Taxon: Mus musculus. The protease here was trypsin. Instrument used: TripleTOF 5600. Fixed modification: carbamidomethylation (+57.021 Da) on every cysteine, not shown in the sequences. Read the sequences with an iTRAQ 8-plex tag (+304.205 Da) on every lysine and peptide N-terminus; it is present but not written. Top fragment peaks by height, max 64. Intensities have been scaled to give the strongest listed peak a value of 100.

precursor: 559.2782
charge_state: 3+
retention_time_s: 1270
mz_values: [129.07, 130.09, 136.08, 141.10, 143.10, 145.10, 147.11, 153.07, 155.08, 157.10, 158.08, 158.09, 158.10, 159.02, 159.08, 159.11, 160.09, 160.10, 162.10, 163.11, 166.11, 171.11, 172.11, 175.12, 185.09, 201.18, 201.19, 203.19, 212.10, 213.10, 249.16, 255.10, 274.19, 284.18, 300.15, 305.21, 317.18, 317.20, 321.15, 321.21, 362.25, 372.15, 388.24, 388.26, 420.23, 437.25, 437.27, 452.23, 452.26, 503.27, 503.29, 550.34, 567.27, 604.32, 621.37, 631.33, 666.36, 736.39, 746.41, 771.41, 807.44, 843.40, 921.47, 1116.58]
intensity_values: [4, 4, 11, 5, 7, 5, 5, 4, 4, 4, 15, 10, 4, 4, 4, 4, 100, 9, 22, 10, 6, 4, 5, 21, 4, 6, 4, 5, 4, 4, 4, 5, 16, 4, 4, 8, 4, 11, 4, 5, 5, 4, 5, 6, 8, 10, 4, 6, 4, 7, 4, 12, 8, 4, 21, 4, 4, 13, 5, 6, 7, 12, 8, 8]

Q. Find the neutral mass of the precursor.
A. It is 1674.813 Da, since (m/z − 1.00728) × 3 gives that value.

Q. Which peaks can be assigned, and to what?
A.
175.12 → y1 +R
274.19 → y2 +V
437.25 → y3 +Y
550.34 → y4 +L
621.37 → y5 +A
736.39 → y6 +D
807.44 → y7 +A
921.47 → y8 +N
452.26 → b1 +M(+15.99)
567.27 → b2 +D
452.23 → y8-H2O++
300.15 → internal DAL
372.15 → internal NADA
136.08 → imm. Y
305.21 → tag ion

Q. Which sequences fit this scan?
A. M(+15.99)DSTNADALYVR
ID confidence: very strong
Next best: none close

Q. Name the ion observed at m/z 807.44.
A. The peak at m/z 807.44 is y7: the last 7 residues (ADALYVR), charge 1+.

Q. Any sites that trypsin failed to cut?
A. Missed sites: 0.

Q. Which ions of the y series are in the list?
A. y1, y2, y3, y4, y5, y6, y7 and y8.